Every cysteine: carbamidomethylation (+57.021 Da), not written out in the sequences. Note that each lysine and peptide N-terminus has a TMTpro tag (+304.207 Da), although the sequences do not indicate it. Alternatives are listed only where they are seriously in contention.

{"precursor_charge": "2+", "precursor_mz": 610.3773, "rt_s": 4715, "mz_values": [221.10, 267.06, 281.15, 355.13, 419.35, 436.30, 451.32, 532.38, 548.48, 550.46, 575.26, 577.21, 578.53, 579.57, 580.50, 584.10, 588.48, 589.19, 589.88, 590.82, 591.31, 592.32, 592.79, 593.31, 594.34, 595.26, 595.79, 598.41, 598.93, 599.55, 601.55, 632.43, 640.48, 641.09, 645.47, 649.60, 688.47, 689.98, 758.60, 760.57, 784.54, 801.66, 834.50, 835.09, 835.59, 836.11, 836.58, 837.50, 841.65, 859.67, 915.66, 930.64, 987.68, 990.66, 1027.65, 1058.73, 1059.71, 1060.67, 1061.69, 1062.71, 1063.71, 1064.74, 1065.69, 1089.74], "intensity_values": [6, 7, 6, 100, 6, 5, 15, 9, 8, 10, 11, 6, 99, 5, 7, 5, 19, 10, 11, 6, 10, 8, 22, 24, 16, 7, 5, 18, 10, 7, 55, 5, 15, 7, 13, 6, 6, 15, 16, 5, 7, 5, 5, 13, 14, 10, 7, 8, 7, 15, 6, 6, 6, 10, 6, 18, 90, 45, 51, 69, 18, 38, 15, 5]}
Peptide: NLLLTWR (confidence 90%)
Elemental formula: C51[13C]7H95N13[15N]2O13; Share of listed intensity explained: 14%; Backbone bonds with an ion: 5 of 6; Source protein: Platelet-derived growth factor D (PDGFD, Q9GZP0)
Peak assignments:
m/z 419.35: b1
m/z 532.38: b2
m/z 575.26: y4
m/z 601.55: prec-H2O 2+
m/z 645.47: b3
m/z 688.47: y5
m/z 758.60: b4
m/z 784.54: y6-NH3
m/z 801.66: y6
m/z 841.65: b5-H2O
m/z 859.67: b5
m/z 1027.65: b6-H2O

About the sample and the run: Source species: Homo sapiens. Experimental condition: material: cultured cells; extract: OOPS interface (RNA-bound proteins); mixed conditions: mesothelioma patient-derived cell lines 7T, 8T, 13T and healthy primary control cells. The enzyme used for digestion was trypsin. Instrument used: Orbitrap Fusion Lumos. Fragmentation used: CID. Fragment tolerance: 0.5 m/z.